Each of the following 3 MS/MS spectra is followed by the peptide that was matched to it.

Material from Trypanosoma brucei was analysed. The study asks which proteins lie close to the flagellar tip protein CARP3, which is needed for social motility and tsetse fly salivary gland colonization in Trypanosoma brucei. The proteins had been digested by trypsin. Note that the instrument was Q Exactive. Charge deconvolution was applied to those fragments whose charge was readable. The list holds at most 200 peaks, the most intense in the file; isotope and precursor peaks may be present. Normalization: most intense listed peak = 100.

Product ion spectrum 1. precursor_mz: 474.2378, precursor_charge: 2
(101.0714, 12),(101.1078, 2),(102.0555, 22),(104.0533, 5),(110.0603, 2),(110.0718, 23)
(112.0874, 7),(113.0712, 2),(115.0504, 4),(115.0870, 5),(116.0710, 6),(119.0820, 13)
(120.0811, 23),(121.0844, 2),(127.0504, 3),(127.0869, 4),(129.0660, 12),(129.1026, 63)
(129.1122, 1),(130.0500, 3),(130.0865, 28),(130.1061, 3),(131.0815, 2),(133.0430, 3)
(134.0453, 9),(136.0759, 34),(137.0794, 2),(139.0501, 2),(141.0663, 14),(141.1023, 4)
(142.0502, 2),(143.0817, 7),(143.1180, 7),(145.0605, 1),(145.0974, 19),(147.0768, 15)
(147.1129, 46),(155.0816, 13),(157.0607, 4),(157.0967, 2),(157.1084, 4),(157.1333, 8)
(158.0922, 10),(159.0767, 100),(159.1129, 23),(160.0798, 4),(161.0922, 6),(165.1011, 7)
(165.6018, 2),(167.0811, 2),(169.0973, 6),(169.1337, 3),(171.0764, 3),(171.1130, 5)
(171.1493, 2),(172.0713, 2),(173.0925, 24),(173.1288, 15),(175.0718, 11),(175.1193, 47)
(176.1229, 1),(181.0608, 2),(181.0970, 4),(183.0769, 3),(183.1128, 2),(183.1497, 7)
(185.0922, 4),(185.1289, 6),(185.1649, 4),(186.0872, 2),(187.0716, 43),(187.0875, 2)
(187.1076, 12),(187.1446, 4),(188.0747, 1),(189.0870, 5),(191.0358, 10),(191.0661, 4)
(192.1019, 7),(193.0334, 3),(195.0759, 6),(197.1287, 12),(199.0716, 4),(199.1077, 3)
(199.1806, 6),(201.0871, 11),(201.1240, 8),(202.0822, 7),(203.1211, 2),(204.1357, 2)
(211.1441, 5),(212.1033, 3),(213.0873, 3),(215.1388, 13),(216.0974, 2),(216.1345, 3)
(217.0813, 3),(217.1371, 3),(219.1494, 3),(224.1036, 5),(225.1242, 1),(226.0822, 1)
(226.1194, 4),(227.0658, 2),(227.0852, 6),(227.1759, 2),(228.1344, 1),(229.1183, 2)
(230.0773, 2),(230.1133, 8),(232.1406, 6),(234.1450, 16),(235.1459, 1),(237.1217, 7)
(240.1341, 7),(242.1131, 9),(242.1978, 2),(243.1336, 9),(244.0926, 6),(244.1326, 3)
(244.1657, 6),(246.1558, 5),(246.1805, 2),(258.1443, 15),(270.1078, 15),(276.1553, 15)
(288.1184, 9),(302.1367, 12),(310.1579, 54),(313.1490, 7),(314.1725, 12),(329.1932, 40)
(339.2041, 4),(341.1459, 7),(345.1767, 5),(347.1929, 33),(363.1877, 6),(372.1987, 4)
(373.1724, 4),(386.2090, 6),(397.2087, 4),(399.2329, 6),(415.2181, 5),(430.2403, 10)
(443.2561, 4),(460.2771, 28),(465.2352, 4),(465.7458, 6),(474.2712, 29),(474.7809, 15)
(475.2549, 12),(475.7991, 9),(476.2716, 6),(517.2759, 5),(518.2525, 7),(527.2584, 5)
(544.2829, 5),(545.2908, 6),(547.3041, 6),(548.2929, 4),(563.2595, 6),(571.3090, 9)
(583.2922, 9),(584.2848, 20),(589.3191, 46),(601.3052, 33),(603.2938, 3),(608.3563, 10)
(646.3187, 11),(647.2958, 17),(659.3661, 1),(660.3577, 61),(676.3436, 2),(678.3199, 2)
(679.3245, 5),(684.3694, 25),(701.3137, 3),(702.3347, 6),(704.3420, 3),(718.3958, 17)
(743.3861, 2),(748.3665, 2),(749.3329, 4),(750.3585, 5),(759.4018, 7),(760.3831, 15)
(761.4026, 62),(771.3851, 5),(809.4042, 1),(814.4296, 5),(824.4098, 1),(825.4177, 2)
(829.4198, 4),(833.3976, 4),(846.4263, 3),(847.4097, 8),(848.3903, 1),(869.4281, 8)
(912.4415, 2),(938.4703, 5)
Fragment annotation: {"147.1129": "y1 +K", "276.1553": "y2 +E", "347.1929": "y3 +A", "460.2771": "y4 +I", "589.3191": "y5 +E", "660.3577": "y6 +A", "761.4026": "y7 +T", "187.0716": "b2 +DA", "288.1184": "b3 +T", "129.1026": "y1-H2O", "130.0865": "y1-NH3", "258.1443": "y2-H2O", "571.3090": "y5-H2O", "372.1987": "y7-H2O^2", "814.4296": "y8-H2O", "270.1078": "b3-H2O", "341.1459": "b4-H2O", "159.0767": "a2", "465.2352": "parent-H2O^2", "302.1367": "internal TAE", "314.1725": "internal AEI", "373.1724": "internal ATAE", "415.2181": "internal TAEI", "101.1078": "imm K", "102.0555": "imm E", "160.0798": "a2 13C"}
Ranked matches:
  DATAEIAEK	99%
Error: +0.3 ppm; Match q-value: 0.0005; Stretches of unproven order: D1-A2

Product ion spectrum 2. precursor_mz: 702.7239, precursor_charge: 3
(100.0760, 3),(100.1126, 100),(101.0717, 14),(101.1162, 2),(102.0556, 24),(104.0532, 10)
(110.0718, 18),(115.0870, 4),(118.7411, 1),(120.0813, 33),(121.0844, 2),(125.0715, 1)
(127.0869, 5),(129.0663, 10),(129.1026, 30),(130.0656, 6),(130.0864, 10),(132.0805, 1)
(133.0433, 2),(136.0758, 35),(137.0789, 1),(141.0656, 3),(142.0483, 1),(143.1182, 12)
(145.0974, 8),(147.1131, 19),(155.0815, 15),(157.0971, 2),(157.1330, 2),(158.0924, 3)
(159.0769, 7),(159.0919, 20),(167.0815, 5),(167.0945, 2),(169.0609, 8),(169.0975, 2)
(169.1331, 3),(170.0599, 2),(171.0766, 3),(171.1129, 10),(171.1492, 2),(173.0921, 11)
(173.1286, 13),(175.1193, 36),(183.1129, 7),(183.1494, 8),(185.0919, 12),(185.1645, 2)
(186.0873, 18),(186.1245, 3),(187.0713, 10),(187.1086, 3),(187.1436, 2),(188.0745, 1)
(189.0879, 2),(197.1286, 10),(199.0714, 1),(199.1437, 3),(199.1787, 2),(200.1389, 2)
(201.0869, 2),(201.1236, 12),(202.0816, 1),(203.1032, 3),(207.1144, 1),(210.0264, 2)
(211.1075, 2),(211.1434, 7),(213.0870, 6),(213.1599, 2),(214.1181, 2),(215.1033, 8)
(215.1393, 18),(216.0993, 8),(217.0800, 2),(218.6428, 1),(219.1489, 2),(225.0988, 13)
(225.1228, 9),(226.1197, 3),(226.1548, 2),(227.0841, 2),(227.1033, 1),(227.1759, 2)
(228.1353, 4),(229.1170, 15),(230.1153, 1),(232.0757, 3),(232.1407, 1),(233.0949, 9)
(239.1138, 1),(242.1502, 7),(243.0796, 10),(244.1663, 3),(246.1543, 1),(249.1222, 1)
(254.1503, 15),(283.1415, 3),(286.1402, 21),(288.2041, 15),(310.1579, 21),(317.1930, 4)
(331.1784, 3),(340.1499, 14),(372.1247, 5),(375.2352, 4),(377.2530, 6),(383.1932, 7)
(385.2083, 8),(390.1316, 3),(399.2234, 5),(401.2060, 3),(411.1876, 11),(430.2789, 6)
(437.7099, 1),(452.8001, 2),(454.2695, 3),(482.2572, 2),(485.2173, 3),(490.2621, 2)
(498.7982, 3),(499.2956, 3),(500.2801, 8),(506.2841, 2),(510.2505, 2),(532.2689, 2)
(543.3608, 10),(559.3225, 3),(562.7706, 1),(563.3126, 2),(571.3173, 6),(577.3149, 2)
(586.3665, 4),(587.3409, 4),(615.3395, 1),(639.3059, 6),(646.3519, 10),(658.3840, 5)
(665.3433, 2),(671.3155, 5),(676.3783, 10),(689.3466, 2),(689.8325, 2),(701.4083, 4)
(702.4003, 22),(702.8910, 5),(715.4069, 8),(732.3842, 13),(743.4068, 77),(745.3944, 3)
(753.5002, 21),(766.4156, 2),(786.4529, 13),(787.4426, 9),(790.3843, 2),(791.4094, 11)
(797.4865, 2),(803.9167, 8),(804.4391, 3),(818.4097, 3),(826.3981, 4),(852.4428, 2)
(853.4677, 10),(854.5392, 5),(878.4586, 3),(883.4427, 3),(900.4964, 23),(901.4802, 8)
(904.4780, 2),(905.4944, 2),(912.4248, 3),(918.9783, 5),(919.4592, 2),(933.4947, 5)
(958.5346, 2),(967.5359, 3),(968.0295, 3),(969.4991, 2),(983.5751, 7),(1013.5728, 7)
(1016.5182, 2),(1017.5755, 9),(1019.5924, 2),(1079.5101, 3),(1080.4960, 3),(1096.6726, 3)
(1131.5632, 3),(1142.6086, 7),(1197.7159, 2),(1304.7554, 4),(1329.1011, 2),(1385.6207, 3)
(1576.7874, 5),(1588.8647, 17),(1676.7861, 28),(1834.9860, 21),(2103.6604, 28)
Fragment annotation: {"175.1193": "y1 +R", "246.1543": "y2 +A", "317.1930": "y3 +A", "430.2789": "y4 +I", "543.3608": "y5 +I", "753.5002": "y7 +PL", "377.2530": "y7^2", "854.5392": "y8 +T", "983.5751": "y9 +E", "1096.6726": "y10 +L", "1197.7159": "y11 +T", "853.4677": "y16^2", "1834.9860": "y17 +E", "967.5359": "y18^2 +V", "173.0921": "b2 +AT", "401.2060": "b4 +VE", "500.2801": "b5 +V", "158.0924": "y1-NH3", "1588.8647": "y15-H2O", "958.5346": "y18-H2O^2", "155.0815": "b2-H2O", "254.1503": "b3-H2O", "383.1932": "b4-H2O", "482.2572": "b5-H2O", "145.0974": "a2", "244.1663": "a3", "101.0717": "imm Q", "102.0556": "imm E", "110.0718": "imm H", "968.0295": "y18^2 13C"}
Ranked matches:
  ATVEVQSGHTLETPLIIAAR	99%
Error: +0.9 ppm; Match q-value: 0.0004; Stretches of unproven order: A1-T2, Q6-H9, P14-L15

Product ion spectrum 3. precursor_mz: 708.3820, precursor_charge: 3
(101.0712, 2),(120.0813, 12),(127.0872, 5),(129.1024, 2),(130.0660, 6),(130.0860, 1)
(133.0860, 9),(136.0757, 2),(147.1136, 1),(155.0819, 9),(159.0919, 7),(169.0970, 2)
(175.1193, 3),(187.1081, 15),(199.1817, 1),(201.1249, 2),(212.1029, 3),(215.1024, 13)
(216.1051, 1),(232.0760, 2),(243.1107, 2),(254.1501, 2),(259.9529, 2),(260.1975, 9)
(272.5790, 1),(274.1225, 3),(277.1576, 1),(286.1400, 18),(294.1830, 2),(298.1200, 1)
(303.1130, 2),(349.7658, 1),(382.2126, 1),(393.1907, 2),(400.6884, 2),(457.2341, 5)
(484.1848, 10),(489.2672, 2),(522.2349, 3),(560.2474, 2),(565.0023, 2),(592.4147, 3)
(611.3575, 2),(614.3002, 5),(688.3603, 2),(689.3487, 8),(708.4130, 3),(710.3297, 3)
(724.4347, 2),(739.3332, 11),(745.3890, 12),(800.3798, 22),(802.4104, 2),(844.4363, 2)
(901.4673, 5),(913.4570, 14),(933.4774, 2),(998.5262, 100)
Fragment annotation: {"147.1136": "y1 +K", "260.1975": "y2 +L", "489.2672": "y5 +GGD", "688.3603": "y7 +AQ", "745.3890": "y8 +G", "844.4363": "y9 +V", "901.4673": "y10 +G", "998.5262": "y11 +P", "232.0760": "b2 +AC(cam)", "303.1130": "b3 +A", "614.3002": "b6 +PTL", "800.3798": "b7 +W", "913.4570": "b8 +I", "129.1024": "y1-H2O", "130.0860": "y1-NH3", "127.0872": "internal PG-CO", "155.0819": "internal PG", "169.0970": "internal AP", "243.1107": "internal QGG", "254.1501": "internal VPG", "286.1400": "internal GDL", "382.2126": "internal PGVGA", "611.3575": "internal PTLWI", "101.0712": "imm Q", "159.0919": "imm W"}
Ranked matches:
  AC(cam)APTLWILVPGVGAQGGDLK	99%
Error: -0.2 ppm; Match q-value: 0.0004; Stretches of unproven order: A1-C2, P4-L6, L9-V10, A15-Q16, G17-D19